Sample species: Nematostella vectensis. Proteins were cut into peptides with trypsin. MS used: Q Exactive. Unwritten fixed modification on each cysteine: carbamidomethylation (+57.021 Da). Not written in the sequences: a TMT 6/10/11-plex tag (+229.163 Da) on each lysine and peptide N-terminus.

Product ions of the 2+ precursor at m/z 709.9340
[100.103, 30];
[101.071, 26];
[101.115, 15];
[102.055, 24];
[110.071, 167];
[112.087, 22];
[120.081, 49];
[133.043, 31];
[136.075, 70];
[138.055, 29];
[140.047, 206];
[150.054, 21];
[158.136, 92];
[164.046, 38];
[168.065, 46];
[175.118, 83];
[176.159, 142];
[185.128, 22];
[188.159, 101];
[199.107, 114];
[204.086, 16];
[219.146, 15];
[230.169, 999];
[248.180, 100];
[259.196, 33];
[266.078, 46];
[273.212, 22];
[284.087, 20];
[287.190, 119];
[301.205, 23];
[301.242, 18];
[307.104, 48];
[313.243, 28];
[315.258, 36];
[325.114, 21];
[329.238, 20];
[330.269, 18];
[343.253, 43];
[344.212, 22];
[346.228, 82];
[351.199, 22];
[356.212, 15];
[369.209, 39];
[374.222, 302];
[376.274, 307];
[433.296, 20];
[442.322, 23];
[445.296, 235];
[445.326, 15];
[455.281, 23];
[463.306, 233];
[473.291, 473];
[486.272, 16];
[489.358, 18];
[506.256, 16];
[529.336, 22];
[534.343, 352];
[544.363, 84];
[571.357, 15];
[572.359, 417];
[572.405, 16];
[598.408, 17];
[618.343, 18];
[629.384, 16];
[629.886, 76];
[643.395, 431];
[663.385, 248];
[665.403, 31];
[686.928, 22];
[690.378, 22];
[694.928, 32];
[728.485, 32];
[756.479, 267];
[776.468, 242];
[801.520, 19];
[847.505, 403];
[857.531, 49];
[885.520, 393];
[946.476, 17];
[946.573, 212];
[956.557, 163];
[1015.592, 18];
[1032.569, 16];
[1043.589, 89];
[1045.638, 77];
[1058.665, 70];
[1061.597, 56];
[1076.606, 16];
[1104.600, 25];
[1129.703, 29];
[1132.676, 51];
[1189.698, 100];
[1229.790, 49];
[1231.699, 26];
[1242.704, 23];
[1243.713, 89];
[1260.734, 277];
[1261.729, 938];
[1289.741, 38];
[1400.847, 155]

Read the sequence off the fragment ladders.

Converting the precursor at m/z 709.9340 (2+) to neutral mass gives 1417.853 Da.

From a start of water plus a proton (19.018), the y ions read from the C-terminal end:
y1 376.274: +357.256 = K(+229.16)
y2 463.306: +87.032 = S
y3 534.343: +71.037 = A
y4 663.385: +129.042 = E
y5 776.468: +113.083 = L/I
y6 847.505: +71.037 = A
y7 946.573: +99.068 = V
y8 1045.638: +99.065 = V
y9 1132.676: +87.038 = S
Intact peptide (MH+) less the final y ion: 286.18 = G with the terminal +229.16

b ions: N-terminus first, starting mass one proton (1.007):
b1 287.190: +286.183 = G with the terminal +229.16
b2 374.222: +87.032 = S
b3 473.291: +99.069 = V
b4 572.359: +99.068 = V
b5 643.395: +71.036 = A
b6 756.479: +113.084 = L/I
b7 885.520: +129.041 = E
b8 956.557: +71.037 = A
b9 1043.589: +87.032 = S
(MH+ - H2O) less the final b ion: 357.26 = K(+229.16)

GSVVALEASK is the matched peptide, and its calculated mass is 1417.855 Da. The steps do not tell L from I, so the letters chosen there are not shown by the ladders.

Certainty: very high
Peak identities:
  102.06 imm(E)
  185.13 AL internal
  230.17 cleaved tag
  259.20 a1
  287.19 b1
  346.23 a2
  356.21 b2-H2O
  374.22 b2
  376.27 y1
  445.30 a3
  455.28 b3-H2O
  463.31 y2
  473.29 b3
  534.34 y3
  544.36 a4
  572.36 b4
  643.40 b5
  663.39 y4
  728.49 a6
  756.48 b6
  776.47 y5
  847.51 y6
  857.53 a7
  885.52 b7
  946.57 y7
  956.56 b8
  1015.59 a9
  1043.59 b9
  1045.64 y8
  1132.68 y9